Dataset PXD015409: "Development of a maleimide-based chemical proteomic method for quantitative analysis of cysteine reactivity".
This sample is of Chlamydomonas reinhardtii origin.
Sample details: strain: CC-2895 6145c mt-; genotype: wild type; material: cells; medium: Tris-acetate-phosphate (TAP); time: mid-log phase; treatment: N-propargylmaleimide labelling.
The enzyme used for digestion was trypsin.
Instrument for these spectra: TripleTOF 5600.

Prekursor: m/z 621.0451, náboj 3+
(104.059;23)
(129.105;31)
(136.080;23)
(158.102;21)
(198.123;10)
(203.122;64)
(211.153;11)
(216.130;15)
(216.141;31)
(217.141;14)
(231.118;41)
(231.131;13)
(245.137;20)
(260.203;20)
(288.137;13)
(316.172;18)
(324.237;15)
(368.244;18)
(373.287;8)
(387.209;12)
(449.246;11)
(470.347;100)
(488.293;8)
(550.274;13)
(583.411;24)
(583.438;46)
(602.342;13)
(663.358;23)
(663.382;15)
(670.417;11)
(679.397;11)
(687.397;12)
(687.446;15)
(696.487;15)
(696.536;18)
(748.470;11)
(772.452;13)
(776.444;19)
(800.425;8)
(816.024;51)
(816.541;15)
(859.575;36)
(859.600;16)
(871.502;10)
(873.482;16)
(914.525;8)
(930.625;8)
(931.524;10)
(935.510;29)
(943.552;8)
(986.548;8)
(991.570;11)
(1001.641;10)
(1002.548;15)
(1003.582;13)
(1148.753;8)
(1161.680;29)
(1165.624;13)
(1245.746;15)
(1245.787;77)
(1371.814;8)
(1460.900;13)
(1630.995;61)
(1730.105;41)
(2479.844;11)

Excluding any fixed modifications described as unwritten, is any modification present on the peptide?
No.

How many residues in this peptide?
17 residues.

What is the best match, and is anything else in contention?
  MVGLSKPFAAYLLPLLK | 99%

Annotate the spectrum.
260.20: y2 | 373.29: y3 | 583.41: y5 | 859.58: y7 | 930.63: y8 | 1001.64: y9 | 1245.75: y11 | 687.45: y12²⁺ | 1460.90: y13 | 1631.00: y15 | 1730.11: y16 | 231.12: b2 | 288.14: b3 | 931.52: b9 | 1002.55: b10 | 1165.62: b11 | 687.40: b13-H2O²⁺ | 203.12: a2 | 663.36: int. PFAAYL

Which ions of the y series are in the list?
y2, y3, y5, y7, y8, y9, y11, y12, y13, y15 and y16.

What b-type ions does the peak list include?
b2, b3, b9, b10 and b11.

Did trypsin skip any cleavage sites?
Missed sites: 0.

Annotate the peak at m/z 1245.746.
What appears at m/z 1245.746 is y11, namely the last 11 residues (PFAAYLLPLLK), charge 1+.